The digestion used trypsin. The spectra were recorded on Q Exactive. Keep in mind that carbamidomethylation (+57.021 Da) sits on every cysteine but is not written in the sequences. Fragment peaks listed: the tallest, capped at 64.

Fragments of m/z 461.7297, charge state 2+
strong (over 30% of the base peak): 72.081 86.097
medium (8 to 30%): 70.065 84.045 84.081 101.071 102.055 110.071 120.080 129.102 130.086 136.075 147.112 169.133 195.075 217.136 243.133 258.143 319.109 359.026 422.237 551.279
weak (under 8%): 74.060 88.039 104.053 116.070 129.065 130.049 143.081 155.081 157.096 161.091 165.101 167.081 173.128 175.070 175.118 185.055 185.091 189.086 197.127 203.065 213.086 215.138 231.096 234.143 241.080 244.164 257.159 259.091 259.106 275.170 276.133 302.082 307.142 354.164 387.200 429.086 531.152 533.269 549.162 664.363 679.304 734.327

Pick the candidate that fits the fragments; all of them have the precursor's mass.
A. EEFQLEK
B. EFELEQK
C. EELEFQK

Option C. Matching b and y ions: 3 for A, 2 for B and 6 for C.

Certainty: 99%
Matched peaks: 147.112: y1+, 275.170: y2+, 422.237: y3+, 551.279: y4+, 664.363: y5+, 259.091: b2+, 129.102: y1-H2O+, 130.086: y1-NH3+, 257.159: y2-H2O+, 258.143: y2-NH3+, 533.269: y4-H2O+, 241.080: b2-H2O+, 354.164: b3-H2O+, 102.055: a1+, 231.096: a2+, 84.045: immonium E-H2O, 84.081: immonium K-NH3, 86.097: immonium L/I, 101.071: immonium Q, 120.080: immonium F